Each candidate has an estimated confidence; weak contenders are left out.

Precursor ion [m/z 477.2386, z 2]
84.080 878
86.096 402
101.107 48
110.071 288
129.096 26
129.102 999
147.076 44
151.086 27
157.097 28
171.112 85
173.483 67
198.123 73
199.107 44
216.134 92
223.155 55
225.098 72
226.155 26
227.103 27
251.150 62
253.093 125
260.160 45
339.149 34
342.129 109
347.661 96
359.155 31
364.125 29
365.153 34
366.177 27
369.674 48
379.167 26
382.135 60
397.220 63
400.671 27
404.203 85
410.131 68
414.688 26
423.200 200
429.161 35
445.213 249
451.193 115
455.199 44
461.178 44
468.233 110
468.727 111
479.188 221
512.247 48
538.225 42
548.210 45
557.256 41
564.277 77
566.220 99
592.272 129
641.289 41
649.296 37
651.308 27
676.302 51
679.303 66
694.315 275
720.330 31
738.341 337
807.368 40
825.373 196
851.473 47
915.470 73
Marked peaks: 84.080: imm(K-NH3) | 86.096: imm(L/I) | 738.341: y7 | 110.071: imm(H) | 694.315: b6 | 479.188: internal-PEDH | 423.200: internal-DHIG | 825.373: y8 | 592.272: internal-PEDHI | 468.727: prec-NH3²⁺ | 468.233: prec-H2O²⁺ | 342.129: internal-PED | 347.661: b6²⁺ | 216.134: b2 | 404.203: b7²⁺ | 198.123: b2-H2O | 397.220: y4 | 382.135: internal-EDH | 676.302: b6-H2O | 101.107: a1 | 512.247: y5 | 369.674: y7²⁺ | 260.160: y3 | 199.107: b2-NH3 | 147.076: y2 | 641.289: y6 | 557.256: b5 | 807.368: y8-H2O | 649.296: internal-PEDHIG | 429.161: internal-SPED | 339.149: b6-NH3²⁺ | 720.330: y7-H2O | 364.125: internal-EDH-H2O | 366.177: internal-DHI
Plausible peptides:
1. KSPEDHIGA | near certain
PTMs: none
Mass error: +1.3 ppm
Explained intensity: 61%
Backbone bonds with an ion: 7 of 8
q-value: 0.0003
Source protein: Nucleolar GTP-binding protein 2 (GNL2, Q13823)
Protein positions: 388-396
Residues whose order the peaks leave open: G8-A9

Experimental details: Species of origin: Homo sapiens. Experimental condition: run type: fraction series; strain: SK-N-MC expressing HLA-A*02:01; material: cells; health: Ewing sarcoma; treatment: interferon gamma; dose: 100 IU/mL; time: 24 h; extract: HLA class I peptides (bb7.2 immunoprecipitation); fraction: 9. Was there a digestion step? No, the peptides were measured without protease treatment. Mass spectrometer Orbitrap Fusion, fragmentation HCD.